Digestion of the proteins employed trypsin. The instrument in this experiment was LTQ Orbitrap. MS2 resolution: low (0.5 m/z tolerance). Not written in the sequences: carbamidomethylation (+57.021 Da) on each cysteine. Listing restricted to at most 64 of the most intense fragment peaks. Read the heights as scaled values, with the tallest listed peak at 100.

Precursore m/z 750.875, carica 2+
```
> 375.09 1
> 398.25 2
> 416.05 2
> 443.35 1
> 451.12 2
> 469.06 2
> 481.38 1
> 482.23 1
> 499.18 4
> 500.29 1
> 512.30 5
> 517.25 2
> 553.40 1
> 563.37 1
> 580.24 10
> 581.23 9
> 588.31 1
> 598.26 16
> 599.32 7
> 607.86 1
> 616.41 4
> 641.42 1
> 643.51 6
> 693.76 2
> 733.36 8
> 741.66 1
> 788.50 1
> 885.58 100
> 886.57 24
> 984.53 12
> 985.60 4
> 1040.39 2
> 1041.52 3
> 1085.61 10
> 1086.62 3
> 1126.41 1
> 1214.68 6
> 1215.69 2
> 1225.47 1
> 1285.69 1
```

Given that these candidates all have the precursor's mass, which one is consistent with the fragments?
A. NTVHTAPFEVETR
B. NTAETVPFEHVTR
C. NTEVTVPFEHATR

B fits best.

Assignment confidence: 0.99
What each peak is:
  398.25 b4-H2O
  499.18 b5-H2O
  512.30 y4
  517.25 b5
  598.26 b6-H2O
  616.41 b6
  643.51 y11(2+)
  885.58 y7
  886.57 y7 M+1
  984.53 y8
  985.60 y8 M+1
  1085.61 y9
  1086.62 y9 M+1
  1214.68 y10
  1215.69 y10 M+1